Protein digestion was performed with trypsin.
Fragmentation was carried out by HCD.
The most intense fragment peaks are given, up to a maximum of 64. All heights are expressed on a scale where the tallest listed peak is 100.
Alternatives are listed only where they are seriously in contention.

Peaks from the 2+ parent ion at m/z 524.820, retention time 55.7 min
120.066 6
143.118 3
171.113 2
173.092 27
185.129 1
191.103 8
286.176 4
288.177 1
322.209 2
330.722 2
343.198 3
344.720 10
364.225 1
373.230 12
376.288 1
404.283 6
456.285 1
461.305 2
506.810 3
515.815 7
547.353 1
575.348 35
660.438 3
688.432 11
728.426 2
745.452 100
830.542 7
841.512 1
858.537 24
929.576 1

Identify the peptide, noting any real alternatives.
[TMTpro]-VGNLGLAT
Probability correct: 99%

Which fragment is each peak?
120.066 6 y1+
143.118 3 internal LG-CO
171.113 2 internal LG
173.092 27 y2-H2O+
185.129 1 internal LA
191.103 8 y2+
286.176 4 y3-H2O+
288.177 1 none
322.209 2 none
330.722 2 none
343.198 3 y4-H2O+
344.720 10 none
364.225 1 none
373.230 12 none
376.288 1 a1+
404.283 6 b1+
456.285 1 y5-H2O+
461.305 2 b2+
506.810 3 none
515.815 7 prec-H2O++
547.353 1 a3+
575.348 35 b3+
660.438 3 a4+
688.432 11 b4+
728.426 2 b5-NH3+
745.452 100 b5+
830.542 7 a6+
841.512 1 b6-NH3+
858.537 24 b6+
929.576 1 b7+

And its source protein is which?
Putative ATP-dependent RNA helicase Pl10 (D1Pas1, P16381), residues 534 to 541; number of other genes with the same peptide: 2.

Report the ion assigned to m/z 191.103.
Ion y2+ is the peak at m/z 191.103: the last 2 residues (AT), charge 1+.